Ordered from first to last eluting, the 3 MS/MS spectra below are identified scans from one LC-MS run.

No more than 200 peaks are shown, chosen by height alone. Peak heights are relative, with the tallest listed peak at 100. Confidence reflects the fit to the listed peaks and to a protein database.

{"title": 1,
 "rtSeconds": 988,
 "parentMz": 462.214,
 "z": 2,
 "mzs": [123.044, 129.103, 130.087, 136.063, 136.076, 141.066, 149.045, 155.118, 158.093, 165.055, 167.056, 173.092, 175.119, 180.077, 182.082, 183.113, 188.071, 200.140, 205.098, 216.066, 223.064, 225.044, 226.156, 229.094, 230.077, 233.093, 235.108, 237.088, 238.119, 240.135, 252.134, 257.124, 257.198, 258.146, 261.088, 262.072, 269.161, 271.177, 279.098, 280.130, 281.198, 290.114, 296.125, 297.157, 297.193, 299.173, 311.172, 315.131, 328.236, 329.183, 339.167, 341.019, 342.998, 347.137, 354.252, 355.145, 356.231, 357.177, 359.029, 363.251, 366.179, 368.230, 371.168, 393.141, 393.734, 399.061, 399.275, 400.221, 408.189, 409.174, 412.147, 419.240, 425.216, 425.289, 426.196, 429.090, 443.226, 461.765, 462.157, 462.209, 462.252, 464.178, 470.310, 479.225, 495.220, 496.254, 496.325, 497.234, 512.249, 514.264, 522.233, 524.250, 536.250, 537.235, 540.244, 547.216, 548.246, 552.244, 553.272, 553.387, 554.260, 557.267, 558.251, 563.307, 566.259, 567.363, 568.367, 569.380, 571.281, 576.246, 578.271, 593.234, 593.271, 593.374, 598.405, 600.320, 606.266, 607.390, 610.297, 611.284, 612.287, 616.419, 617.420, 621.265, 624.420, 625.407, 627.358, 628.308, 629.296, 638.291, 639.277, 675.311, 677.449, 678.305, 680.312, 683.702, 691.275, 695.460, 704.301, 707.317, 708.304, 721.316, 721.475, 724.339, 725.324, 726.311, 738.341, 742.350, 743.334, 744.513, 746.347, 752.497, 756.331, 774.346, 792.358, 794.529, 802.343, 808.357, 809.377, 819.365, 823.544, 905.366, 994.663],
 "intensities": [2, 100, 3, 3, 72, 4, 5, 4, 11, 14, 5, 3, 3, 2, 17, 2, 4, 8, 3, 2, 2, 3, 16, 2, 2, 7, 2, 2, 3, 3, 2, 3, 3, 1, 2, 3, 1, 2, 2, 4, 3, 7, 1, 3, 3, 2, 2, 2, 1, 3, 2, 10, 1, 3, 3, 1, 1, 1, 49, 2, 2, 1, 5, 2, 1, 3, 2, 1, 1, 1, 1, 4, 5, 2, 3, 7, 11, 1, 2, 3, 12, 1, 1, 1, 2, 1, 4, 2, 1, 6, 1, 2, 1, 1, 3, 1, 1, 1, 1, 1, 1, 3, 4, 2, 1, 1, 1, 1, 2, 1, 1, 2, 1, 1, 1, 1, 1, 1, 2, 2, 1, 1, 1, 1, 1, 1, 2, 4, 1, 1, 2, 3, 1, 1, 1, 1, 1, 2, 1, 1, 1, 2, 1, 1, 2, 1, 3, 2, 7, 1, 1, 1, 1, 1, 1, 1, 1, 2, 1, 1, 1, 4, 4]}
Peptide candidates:
- NAKEAGGNY, firm, 99%
Explained peaks: imm. Y = 136.076; a2 = 158.093; y1 = 182.082; internal GGN = 229.094; y2-NH3 = 279.098; y2 = 296.125; b3-NH3 = 297.157; internal AKE-H2O = 311.172; internal EAGG = 315.131; internal AKE = 329.183; y4-NH3 = 393.141; internal AKEA = 400.221; b4-H2O = 425.216; b4-NH3 = 426.196; b4 = 443.226; y5-NH3 = 464.178; b5-H2O = 496.254; b5-NH3 = 497.234; b5 = 514.264; b6-H2O = 553.272; b6-NH3 = 554.260; b6 = 571.281; b7-H2O = 610.297; b7-NH3 = 611.284; b7-NH3 M+1 = 612.287; b7 = 628.308; y7-NH3 = 721.316; b8-H2O = 724.339; b8-NH3 = 725.324; y7 = 738.341; b8 = 742.350; y8-NH3 = 792.358; y8 = 809.377

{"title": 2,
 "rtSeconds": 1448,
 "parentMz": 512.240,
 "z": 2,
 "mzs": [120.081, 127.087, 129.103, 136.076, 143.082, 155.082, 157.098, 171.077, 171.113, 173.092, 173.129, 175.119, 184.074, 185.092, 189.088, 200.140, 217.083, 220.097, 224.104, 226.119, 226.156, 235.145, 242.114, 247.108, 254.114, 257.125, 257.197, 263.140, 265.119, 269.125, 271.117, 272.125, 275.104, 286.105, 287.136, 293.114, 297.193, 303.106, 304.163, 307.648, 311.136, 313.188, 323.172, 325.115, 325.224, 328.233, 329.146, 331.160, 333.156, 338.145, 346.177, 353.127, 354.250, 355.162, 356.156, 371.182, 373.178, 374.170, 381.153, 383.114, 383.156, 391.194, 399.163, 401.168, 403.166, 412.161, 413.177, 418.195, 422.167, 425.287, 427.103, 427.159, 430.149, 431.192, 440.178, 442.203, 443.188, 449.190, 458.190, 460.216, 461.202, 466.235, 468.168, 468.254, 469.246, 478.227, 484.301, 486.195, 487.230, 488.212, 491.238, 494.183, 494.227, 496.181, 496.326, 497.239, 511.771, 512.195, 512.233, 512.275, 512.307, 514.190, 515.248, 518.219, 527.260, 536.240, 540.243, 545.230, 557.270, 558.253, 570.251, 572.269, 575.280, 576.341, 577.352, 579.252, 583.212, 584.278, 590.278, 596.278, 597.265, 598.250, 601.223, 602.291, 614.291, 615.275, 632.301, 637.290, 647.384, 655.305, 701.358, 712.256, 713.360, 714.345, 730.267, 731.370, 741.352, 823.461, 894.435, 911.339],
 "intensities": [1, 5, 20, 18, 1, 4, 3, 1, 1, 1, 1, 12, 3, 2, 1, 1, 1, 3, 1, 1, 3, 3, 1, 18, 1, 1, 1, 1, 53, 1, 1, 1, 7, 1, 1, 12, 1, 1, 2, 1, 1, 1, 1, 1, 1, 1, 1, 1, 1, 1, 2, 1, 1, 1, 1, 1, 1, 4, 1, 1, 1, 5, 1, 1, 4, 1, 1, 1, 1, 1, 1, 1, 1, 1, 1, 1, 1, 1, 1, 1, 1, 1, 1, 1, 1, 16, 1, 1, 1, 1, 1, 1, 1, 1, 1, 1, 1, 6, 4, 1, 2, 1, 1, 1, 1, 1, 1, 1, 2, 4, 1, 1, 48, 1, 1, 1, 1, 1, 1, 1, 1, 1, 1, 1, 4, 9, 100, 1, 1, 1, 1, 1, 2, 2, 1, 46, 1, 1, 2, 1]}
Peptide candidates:
- EYVGPSSER, firm, 99%
Explained peaks: internal GP-CO = 127.087; internal VG-CO = 129.103; imm. Y = 136.076; internal GP = 155.082; internal VG = 157.098; y1 = 175.119; internal PS = 185.092; internal SE-CO = 189.088; internal SE = 217.083; internal GPS-H2O = 224.104; internal YV-CO = 235.145; internal GPS = 242.114; internal PSS-H2O = 254.114; internal YV = 263.140; a2 = 265.119; internal PSS = 272.125; b2-H2O = 275.104; y2-NH3 = 287.136; b2 = 293.114; y2 = 304.163; y6-H2O(2+) = 307.648; internal GPSS = 329.146; b3-H2O = 374.170; y3 = 391.194; internal PSSE = 401.168; b4-H2O = 431.192; y4-H2O = 460.216; y4-NH3 = 461.202; y4 = 478.227; y5-H2O = 557.270; y5-NH3 = 558.253; y5 = 575.280; y6-H2O = 614.291; b6-H2O = 615.275; y6 = 632.301; y7-H2O = 713.360; y7-NH3 = 714.345; y7 = 731.370; y8 = 894.435

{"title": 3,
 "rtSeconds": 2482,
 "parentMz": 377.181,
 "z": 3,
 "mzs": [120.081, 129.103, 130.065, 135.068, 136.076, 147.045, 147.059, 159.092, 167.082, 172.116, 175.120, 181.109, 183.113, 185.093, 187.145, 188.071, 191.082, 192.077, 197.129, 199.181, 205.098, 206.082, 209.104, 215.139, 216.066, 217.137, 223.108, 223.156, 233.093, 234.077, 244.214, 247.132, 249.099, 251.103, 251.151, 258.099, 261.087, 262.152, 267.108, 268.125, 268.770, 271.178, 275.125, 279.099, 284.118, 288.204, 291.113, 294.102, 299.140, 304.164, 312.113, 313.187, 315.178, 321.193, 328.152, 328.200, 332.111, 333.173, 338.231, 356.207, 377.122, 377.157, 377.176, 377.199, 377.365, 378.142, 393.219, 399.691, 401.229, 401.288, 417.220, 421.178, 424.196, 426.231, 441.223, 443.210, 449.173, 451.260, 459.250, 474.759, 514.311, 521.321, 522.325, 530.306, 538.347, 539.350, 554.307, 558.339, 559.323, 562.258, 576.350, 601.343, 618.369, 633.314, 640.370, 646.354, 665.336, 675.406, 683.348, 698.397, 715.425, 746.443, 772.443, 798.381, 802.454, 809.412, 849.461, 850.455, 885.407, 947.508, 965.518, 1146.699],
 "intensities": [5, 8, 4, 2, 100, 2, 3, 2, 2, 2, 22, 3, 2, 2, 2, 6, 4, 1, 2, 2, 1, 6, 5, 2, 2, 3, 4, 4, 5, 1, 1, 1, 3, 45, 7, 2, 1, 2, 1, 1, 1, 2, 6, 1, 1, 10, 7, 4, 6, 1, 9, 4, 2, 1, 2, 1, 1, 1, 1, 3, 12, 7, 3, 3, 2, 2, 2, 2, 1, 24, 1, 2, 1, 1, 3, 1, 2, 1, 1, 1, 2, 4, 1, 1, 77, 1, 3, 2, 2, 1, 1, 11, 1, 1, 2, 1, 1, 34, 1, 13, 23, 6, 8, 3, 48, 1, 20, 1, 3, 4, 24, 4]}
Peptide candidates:
- MISDEIHER, good, 90%
Explained peaks: y1 = 175.120; a2 = 217.137; y2 = 304.164; y5-H2O(2+) = 333.173; y6(2+) = 399.691; y3-NH3 = 424.196; y3 = 441.223; y7(2+) = 443.210; y4 = 554.307; y5-H2O = 665.336; y5 = 683.348; y6 = 798.381; y7 = 885.407
Likely co-fragmented peptide: DYCAHHLIR (3+, m/z 376.52): b2 = 279.099; y2 = 288.204; y3 = 401.288; y4 = 538.347; y5 = 675.406; y6 = 746.443; y7 = 849.461

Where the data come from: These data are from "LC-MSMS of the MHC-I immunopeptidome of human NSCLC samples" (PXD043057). Sample from Homo sapiens. Prep note: protease digestion skipped. Instrument = orbitrap.